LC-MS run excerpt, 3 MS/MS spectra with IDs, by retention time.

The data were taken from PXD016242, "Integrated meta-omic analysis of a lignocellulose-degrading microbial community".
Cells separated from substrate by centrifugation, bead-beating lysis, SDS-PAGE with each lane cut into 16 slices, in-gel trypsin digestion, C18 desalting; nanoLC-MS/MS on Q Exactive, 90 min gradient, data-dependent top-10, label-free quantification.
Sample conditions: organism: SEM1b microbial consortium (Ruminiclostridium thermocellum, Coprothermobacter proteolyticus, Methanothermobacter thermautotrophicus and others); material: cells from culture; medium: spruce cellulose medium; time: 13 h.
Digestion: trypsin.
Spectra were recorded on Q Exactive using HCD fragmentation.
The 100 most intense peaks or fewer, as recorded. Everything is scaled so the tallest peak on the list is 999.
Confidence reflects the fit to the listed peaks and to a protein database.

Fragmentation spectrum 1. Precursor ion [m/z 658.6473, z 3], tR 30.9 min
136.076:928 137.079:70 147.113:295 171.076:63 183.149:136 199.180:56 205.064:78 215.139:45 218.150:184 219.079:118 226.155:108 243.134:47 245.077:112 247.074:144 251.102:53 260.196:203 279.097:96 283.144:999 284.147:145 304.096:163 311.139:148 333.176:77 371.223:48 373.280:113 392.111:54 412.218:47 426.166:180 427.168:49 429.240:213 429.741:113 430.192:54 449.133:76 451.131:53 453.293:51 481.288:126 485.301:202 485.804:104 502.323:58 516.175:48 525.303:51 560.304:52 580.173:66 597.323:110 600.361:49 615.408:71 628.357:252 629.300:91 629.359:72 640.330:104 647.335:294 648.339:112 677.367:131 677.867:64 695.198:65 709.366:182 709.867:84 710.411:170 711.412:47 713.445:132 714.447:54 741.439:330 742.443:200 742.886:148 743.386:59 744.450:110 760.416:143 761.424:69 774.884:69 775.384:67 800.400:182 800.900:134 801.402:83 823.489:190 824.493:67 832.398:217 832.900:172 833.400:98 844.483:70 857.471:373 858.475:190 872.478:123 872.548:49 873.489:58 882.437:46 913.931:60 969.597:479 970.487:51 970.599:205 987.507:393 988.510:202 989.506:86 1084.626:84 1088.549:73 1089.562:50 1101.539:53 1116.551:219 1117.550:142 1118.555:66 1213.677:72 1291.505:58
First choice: FYDMGM(+15.99)EDPKELELLK, probable
Chemical formula: C88H136N18O29S2
Protein: Pyrophosphate--fructose 6-phosphate 1-phosphotransferase (pfp, L7VQ55)
Neutral mass: 1972.920 Da
Peak labels:
  283.144 a2
  136.076 Y immonium
  969.597 y8
  147.113 y1
  832.398 y14++
  970.599 y8 iso1
  260.196 y2
  485.301 y8++
  709.366 y12++
  800.400 y14-CH4SO++
  426.166 b3
  832.900 y14++ iso1
  710.411 internal PKELEL
  304.096 internal DMG
  311.139 b2
  742.886 y13-CH4SO++
  284.147 a2 iso1
  800.900 y14-CH4SO++ iso1
  677.367 y12-CH4SO++
  373.280 y3
  744.450 y6
  597.323 internal PKELE
  485.804 y8++ iso1
  833.400 y14++ iso2
  1084.626 y9
  709.867 y12++ iso1
  801.402 y14-CH4SO++ iso2
  449.133 internal GM(+15.99)ED
  1213.677 y10
  615.408 y5
  137.079 Y immonium iso1
  774.884 y13++
  775.384 y13++ iso1
  677.867 y12-CH4SO++ iso1
  913.931 y15++
  743.386 y13-CH4SO++ iso1
  502.323 y4
  392.111 internal M(+15.99)ED
  451.131 internal DMGM(+15.99)
  872.548 y7
  427.168 b3 iso1
  711.412 internal PKELEL iso1

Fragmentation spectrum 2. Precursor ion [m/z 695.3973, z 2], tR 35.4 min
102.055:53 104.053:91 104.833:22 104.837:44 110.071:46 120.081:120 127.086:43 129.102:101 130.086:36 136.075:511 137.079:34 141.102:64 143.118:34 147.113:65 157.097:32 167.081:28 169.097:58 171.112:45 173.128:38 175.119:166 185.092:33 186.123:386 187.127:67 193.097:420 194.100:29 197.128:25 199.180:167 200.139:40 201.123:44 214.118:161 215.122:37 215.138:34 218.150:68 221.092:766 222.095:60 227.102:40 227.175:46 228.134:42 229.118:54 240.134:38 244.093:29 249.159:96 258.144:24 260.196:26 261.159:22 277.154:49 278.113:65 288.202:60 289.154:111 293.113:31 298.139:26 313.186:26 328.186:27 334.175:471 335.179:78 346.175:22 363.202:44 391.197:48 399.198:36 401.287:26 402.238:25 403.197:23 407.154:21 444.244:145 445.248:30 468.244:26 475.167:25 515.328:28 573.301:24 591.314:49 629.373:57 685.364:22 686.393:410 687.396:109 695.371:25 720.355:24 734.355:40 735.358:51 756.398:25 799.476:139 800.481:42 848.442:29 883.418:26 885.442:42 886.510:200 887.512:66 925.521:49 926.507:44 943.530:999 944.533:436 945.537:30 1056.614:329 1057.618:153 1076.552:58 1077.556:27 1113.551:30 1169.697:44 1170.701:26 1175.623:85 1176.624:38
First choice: GYLIGSIGNNILR, confident
Chemical formula: C62H104N18O18
Protein: Acetylornithine aminotransferase (argD, A3DGK8)
Neutral mass: 1388.780 Da
Peak labels:
  943.530 y9
  221.092 b2
  136.075 Y immonium
  334.175 b3
  944.533 y9 iso1
  193.097 a2
  686.393 y6
  1056.614 y10
  886.510 y8
  199.180 internal LI-CO
  175.119 y1
  1057.618 y10 iso1
  799.476 y7
  687.396 y6 iso1
  249.159 internal YL-CO
  335.179 b3 iso1
  887.512 y8 iso1
  222.095 b2 iso1
  288.202 y2
  629.373 y5
  277.154 internal YL
  591.314 b6
  925.521 y9-H2O
  227.175 internal LI
  171.112 internal IG
  926.507 y9-NH3
  201.123 internal SI
  1169.697 y11
  228.134 internal NI
  800.481 y7 iso1
  200.139 internal NI-CO
  240.134 internal IGS-H2O
  173.128 internal SI-CO
  399.198 internal IGNN
  143.118 internal IG-CO
  137.079 Y immonium iso1
  945.537 y9 iso2
  194.100 a2 iso1
  515.328 y4
  401.287 y3
  1170.701 y11 iso1
  573.301 b6-H2O
  258.144 internal IGS
Looks chimeric with: RGEALSAAEIDYIVQGYTK, charge 3, m/z 695.36; its peaks: y1 147.113, y4 468.244, b7 685.364, y6 695.371, b8 756.398, b9 885.442, b11 1113.551

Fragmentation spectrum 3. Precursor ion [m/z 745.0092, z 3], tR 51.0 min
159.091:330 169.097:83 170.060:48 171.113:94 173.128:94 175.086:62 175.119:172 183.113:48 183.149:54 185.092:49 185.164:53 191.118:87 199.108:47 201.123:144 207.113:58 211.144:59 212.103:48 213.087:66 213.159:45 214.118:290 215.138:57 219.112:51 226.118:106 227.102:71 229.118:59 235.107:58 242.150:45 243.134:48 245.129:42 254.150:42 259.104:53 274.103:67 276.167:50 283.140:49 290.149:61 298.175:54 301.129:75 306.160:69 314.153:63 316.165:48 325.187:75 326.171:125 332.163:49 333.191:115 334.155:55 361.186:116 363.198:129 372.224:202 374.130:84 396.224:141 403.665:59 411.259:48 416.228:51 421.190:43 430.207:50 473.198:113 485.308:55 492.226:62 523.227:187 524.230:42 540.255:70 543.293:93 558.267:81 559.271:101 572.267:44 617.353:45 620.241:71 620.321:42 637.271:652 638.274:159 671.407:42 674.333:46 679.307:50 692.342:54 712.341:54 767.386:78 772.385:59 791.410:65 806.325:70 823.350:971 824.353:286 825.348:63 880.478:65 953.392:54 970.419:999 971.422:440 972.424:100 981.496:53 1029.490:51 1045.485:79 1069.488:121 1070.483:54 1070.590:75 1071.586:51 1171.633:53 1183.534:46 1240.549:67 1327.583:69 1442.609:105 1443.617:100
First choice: AAAFMSLVDSGNVFWNC(+57.02)STR, confident
Chemical formula: C97H145N27O30S2
Protein: Gamma-glutamyl phosphate reductase (proA, A3DC22)
Neutral mass: 2232.006 Da
Peak labels:
  970.419 y7
  823.350 y6
  637.271 y5
  971.422 y7 iso1
  159.091 W immonium
  214.118 b3
  824.353 y6 iso1
  523.227 y4
  175.119 y1
  638.274 y5 iso1
  201.123 internal SL
  363.198 y3
  1069.488 y8
  361.186 b4
  333.191 a4
  1442.609 y12
  1443.617 y12 iso1
  972.424 y7 iso2
  173.128 internal SL-CO
  191.118 internal AF-CO
  374.130 internal DSGN
  620.241 y5-NH3
  806.325 y6-NH3
  1327.583 y11
  306.160 internal FW-CO
  1240.549 y10
  791.410 b8
  314.153 internal MSL-H2O
  492.226 b5
  290.149 internal AAF
  403.665 y6-NH3++
  334.155 internal FW
  953.392 y7-NH3
  1070.483 y8 iso1
  692.342 b7
  185.164 internal LV-CO
  259.104 internal SGN
  219.112 internal AF
  276.167 y2
  332.163 internal MSL
  183.113 internal SL-H2O
  674.333 b7-H2O
  1183.534 y9
  213.159 internal LV
  421.190 internal AAFM
  524.230 y4 iso1
Looks chimeric with: HYASVPGWASAEVIFSEGLSK, charge 3, m/z 745.71; its peaks: b2 301.129, b5 558.267, y6 620.321, b7 712.341, y8 880.478